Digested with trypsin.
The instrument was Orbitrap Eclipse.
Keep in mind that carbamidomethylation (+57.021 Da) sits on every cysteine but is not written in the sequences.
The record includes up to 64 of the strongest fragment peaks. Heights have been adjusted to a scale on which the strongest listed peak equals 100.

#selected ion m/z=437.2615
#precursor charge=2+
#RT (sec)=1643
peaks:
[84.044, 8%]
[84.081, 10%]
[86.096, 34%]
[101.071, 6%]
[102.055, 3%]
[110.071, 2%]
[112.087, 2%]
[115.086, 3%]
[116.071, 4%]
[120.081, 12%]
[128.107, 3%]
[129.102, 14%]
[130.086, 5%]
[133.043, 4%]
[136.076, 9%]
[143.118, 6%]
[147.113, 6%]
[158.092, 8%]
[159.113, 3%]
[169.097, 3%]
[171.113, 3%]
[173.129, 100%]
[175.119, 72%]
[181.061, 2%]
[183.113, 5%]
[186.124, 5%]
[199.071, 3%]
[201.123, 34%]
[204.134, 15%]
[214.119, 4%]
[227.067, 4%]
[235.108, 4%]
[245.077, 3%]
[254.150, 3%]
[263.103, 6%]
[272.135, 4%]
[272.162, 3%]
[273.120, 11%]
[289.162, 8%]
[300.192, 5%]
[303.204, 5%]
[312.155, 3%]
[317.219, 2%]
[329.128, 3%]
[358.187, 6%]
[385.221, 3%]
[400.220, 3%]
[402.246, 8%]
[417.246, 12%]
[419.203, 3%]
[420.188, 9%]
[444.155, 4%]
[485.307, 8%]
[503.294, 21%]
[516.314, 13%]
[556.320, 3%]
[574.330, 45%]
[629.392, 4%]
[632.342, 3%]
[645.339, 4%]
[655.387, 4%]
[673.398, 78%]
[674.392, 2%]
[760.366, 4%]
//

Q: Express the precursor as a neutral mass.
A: 872.508 Da; that is (m/z − 1.00728) times 2.

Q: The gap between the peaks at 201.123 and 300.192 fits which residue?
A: The spacing of 99.069 matches valine (V), whose residue mass is 99.068.

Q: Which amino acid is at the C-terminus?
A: Arginine, i.e. R.

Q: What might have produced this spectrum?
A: TVVATLGGR
How sure: 99%

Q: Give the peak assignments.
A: 175.119 y1; 289.162 y3; 402.246 y4; 503.294 y5; 574.330 y6; 673.398 y7; 201.123 b2; 300.192 b3; 158.092 y1-NH3; 272.135 y3-NH3; 385.221 y4-NH3; 556.320 y6-H2O; 655.387 y7-H2O; 183.113 b2-H2O; 173.129 a2; 143.118 internal-VA-CO; 171.113 internal-VA; 254.150 internal-VAT-H2O; 272.162 internal-VAT; 86.096 imm(L/I); 112.087 imm(R-NH3)
Looks chimeric with: LDCPAIGK, 2+, precursor 437.23. Ions: 147.113 y1; 204.134 y2; 317.219 y3; 485.307 y5; 645.339 y6; 760.366 y7